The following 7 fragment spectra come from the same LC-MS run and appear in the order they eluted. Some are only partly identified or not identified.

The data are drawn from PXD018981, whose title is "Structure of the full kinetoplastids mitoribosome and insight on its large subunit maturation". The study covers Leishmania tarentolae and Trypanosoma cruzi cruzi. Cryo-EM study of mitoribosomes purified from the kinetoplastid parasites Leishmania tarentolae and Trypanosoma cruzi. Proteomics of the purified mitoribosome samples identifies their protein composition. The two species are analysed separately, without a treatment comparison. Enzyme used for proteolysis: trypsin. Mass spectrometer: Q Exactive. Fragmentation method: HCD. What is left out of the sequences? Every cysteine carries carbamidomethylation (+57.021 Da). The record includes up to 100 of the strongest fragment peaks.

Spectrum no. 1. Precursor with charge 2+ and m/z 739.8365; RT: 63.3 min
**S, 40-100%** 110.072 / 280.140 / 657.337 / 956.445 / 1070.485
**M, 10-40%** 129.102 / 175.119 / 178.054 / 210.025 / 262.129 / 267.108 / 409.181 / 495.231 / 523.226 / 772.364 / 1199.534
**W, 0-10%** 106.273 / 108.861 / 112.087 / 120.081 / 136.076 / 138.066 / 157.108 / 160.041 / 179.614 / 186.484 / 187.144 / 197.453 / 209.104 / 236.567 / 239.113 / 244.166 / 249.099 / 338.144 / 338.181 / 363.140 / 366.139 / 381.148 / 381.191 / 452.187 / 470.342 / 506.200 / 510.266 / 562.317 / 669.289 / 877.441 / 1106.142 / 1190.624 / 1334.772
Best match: AAHENPSN(deam)FTAYR
P(correct): 0.99
Modifications: deamidation on N8; Calculated monoisotopic mass: 1477.6586 Da; Cleavages seen: 8 of 12; Taxon: Leishmania tarentolae; Order not shown by the fragments: A1-H3, P6-S7, T10-A11
Interpreted peaks: 110.07: imm. H | 112.09: imm. R-NH3 | 120.08: imm. F | 136.08: imm. Y | 157.11: y(1)-H2O | 175.12: y(1) | 209.10: internal AH | 239.11: internal HE-CO | 249.10: internal HE-H2O | 262.13: b(3)-H2O | 267.11: internal HE | 280.14: b(3) | 338.14: internal AHE | 338.18: y(2) | 363.14: internal HEN-H2O | 381.15: internal HEN | 381.19: a(4) | 409.18: b(4) | 452.19: internal AHEN | 495.23: a(5) | 506.20: b(5)-NH3 | 510.27: y(4) | 523.23: b(5) | 657.34: y(5) | 772.36: y(6) | 956.45: y(8) | 1070.49: y(9) | 1199.53: y(10)

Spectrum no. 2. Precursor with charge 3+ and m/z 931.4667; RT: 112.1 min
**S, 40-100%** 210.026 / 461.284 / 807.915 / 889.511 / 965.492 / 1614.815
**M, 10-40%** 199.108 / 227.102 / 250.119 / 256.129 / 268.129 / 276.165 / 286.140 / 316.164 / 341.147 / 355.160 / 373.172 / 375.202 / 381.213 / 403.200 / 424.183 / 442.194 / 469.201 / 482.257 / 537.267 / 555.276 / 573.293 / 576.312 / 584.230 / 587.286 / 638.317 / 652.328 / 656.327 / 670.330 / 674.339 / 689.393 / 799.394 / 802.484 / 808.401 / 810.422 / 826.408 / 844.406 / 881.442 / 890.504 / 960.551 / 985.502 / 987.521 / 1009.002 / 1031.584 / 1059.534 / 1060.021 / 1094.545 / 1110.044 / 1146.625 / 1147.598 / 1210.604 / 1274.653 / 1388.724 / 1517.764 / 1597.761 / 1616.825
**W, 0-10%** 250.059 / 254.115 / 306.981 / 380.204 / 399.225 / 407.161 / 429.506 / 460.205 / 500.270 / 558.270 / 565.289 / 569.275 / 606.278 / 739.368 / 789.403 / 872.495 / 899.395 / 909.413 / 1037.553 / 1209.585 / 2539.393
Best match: SSPTSLTTSPAFPENQDAASIIDGKTR with an M+1 precursor
P(correct): 0.99
Modifications: none; Calculated monoisotopic mass: 2790.3672 Da; Cleavages seen: 20 of 26; Taxon: Leishmania tarentolae; Order not shown by the fragments: S1-T4, P10-A11, G24-K25, T26-R27
Interpreted peaks: 199.11: internal PT | 227.10: internal PE | 254.12: b(3)-H2O | 256.13: internal SPA | 268.13: internal SPT-H2O | 276.17: y(2) | 286.14: internal SPT | 316.16: internal PAF | 341.15: internal PEN | 355.16: b(4)-H2O | 373.17: b(4) | 399.23: internal PTSL | 403.20: internal SPAF | 442.19: b(5)-H2O | 460.21: b(5) | 461.28: y(4) | 500.27: internal PTSLT | 555.28: b(6)-H2O | 565.29: y(11)-NH3++ | 573.29: b(6) | 576.31: y(5) | 584.23: internal PENQD | 656.33: b(7)-H2O | 674.34: b(7) | 689.39: y(6) | 799.39: y(15)-NH3++ | 802.48: y(7) | 807.92: y(15)++ | 844.41: b(9)-H2O | 872.50: y(8)-NH3 | 881.44: y(16)++ | 889.51: y(8) | 960.55: y(9) | 965.49: y(18)++ | 1009.00: y(19)++ | 1031.58: y(10) | 1059.53: y(20)++ | 1110.04: y(21)++ | 1146.63: y(11) | 1274.65: y(12) | 1388.72: y(13) | 1517.76: y(14) | 1597.76: y(15)-NH3 | 1614.82: y(15)

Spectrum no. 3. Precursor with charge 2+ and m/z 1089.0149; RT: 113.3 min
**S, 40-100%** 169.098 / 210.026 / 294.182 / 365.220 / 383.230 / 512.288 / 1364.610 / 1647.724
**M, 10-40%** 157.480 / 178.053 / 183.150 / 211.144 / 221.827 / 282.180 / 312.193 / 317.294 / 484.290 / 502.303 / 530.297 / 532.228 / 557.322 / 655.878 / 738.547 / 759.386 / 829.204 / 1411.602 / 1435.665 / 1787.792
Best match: APITFPDAPEYTN(deam)EAGHKAF
P(correct): 0.85
Modifications: deamidation on N13; Calculated monoisotopic mass: 2176.0113 Da; Cleavages seen: 8 of 19; Taxon: Leishmania tarentolae; Order not shown by the fragments: A1-P2, P6-D7, P9-N13, E14-H17, K18-F20
Interpreted peaks: 169.10: b(2) | 183.15: internal PI-CO | 211.14: internal PI | 282.18: b(3) | 294.18: internal PIT-H2O | 312.19: internal PIT | 365.22: y(3) | 383.23: b(4) | 502.30: a(5) | 512.29: b(5)-H2O | 530.30: b(5) | 759.39: y(7) | 1364.61: y(12) | 1435.67: y(13) | 1647.72: y(15)

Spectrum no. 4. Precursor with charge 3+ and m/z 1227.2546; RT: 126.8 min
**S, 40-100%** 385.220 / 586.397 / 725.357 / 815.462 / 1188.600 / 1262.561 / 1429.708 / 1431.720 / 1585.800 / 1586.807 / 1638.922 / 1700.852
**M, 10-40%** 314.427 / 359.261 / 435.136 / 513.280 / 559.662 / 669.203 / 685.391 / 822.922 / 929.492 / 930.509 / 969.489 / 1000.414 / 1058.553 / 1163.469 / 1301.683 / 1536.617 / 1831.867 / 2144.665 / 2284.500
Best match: IDRQPDCDYVKDQLTMNGVELEENGGDVQLVK with an M+2 precursor
P(correct): 0.60
Close rivals: IDRQPDCDYVKDQLTMN(deam)GVELEENGGDVQLVK with an M+1 precursor - 0.30
A deamidated peptide is hard to tell from a heavier isotope of the unmodified one.
Taxon: Leishmania tarentolae
Interpreted peaks, assuming the first: 359.26: y(3) | 385.22: b(3) | 513.28: b(4) | 586.40: y(5) | 725.36: b(6) | 815.46: y(8) | 929.49: y(9) | 1000.41: b(8) | 1058.55: y(10) | 1163.47: b(9) | 1262.56: b(10) | 1429.71: y(13) | 1585.80: y(15) | 1586.81: y(15) isotope

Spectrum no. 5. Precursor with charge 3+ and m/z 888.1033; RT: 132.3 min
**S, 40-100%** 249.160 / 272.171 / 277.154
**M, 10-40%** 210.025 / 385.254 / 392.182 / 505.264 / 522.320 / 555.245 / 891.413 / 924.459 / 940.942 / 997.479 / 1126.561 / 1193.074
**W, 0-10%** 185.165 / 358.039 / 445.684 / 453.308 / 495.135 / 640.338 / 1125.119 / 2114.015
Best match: YIYDILVASGSSEHMAECLHLPR with an M+1 precursor
P(correct): 0.90
Modifications: only the fixed ones; Calculated monoisotopic mass: 2660.2727 Da; Cleavages seen: 10 of 22; Taxon: Leishmania tarentolae; Order not shown by the fragments: Y1-I2, Y3-D4, A8-H14, M15-A16, E17-L19, P22-R23
Interpreted peaks: 249.16: a(2) | 272.17: y(2) | 277.15: b(2) | 385.25: y(3) | 392.18: internal IYD | 505.26: internal IYDI | 522.32: y(4) | 555.25: b(4) | 891.41: y(16)++ | 924.46: y(7) | 940.94: y(17)++ | 997.48: y(18)++ | 1126.56: y(9) | 1193.07: y(21)++

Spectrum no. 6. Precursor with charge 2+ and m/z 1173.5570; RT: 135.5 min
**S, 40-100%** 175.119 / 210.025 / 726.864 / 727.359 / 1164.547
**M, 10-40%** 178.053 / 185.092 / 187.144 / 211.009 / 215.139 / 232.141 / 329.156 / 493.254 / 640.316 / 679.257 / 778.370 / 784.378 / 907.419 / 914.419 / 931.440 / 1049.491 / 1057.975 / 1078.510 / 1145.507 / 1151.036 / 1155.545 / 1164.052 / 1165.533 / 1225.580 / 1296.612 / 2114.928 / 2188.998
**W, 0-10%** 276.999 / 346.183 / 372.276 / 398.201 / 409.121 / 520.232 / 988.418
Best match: LTPSSEYDRAFFFGSFFNGR with an M+1 precursor
P(correct): 0.99
Modifications: none; Calculated monoisotopic mass: 2344.0913 Da; Cleavages seen: 14 of 19; Taxon: Leishmania tarentolae; Order not shown by the fragments: L1-T2, P3-Y7
Interpreted peaks: 175.12: y(1) | 185.09: internal PS | 187.14: a(2) | 215.14: b(2) | 232.14: y(2) | 329.16: y(3)-NH3 | 346.18: y(3) | 493.25: y(4) | 640.32: y(5) | 679.26: internal PSSEYD | 726.86: y(12)++ | 727.36: y(6) | 778.37: b(7) | 784.38: y(7) | 914.42: y(8)-NH3 | 931.44: y(8) | 1049.49: b(9) | 1078.51: y(9) | 1164.05: p-H2O++ | 1164.55: p-NH3++ | 1225.58: y(10) | 1296.61: y(11)

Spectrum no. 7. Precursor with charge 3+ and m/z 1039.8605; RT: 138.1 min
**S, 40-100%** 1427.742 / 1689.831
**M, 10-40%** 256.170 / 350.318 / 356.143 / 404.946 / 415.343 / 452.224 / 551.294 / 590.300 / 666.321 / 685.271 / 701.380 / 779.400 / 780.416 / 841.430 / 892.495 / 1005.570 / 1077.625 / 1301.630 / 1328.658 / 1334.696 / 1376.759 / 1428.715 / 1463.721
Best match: TPACLLANKMDLVPEEEEALILDVYNR with an M+1 precursor
P(correct): 0.90
Modifications: only the fixed ones; Calculated monoisotopic mass: 3115.5570 Da; Cleavages seen: 11 of 26; Taxon: Leishmania tarentolae; Order not shown by the fragments: T1-N8, K9-L12, P14-E15, E17-A19, Y25-R27
Interpreted peaks: 356.14: internal PEE | 452.22: y(3) | 551.29: y(4) | 666.32: y(5) | 685.27: internal PEEEEA | 779.40: y(6) | 841.43: b(8) | 892.50: y(7) | 1005.57: y(8) | 1328.66: b(12) | 1334.70: y(11) | 1427.74: b(13) | 1463.72: y(12) | 1689.83: y(14)